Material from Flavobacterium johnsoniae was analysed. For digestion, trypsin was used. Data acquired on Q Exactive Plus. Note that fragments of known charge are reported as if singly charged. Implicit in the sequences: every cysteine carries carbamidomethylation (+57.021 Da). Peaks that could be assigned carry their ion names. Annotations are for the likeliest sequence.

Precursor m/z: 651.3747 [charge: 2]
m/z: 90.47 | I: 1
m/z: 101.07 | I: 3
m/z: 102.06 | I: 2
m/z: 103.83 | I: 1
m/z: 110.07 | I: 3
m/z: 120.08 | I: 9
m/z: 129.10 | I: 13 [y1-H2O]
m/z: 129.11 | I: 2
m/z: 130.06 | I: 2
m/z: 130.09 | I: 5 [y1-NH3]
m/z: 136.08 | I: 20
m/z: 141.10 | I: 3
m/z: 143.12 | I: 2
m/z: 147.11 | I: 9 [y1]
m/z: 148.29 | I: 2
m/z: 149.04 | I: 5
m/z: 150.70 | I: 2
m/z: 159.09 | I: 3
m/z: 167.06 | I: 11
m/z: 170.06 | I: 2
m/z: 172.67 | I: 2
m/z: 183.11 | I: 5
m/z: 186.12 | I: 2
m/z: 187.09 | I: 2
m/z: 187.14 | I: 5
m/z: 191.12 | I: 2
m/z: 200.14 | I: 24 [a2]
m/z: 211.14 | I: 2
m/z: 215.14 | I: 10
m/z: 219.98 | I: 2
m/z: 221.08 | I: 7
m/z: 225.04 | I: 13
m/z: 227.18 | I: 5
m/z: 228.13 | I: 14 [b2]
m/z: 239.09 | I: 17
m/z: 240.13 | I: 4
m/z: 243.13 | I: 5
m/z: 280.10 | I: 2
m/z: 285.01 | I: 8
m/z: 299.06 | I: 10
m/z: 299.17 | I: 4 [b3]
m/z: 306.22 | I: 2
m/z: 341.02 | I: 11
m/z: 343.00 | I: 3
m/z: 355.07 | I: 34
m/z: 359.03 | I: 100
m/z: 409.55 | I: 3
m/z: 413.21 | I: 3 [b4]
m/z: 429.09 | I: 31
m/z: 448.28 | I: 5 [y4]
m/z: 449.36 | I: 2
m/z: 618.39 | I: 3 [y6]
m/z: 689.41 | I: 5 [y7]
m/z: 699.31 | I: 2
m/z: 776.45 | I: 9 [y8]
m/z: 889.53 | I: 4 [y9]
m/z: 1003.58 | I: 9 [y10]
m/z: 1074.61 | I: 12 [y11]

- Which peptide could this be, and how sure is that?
  NLANLSAGISITK (confidence 99%)

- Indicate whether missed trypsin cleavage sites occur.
  No.

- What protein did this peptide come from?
  Uncharacterized protein (Fjoh_0865, A5FLM0), residues 336 to 348.

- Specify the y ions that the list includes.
  y1, y4, y6, y7, y8, y9, y10 and y11.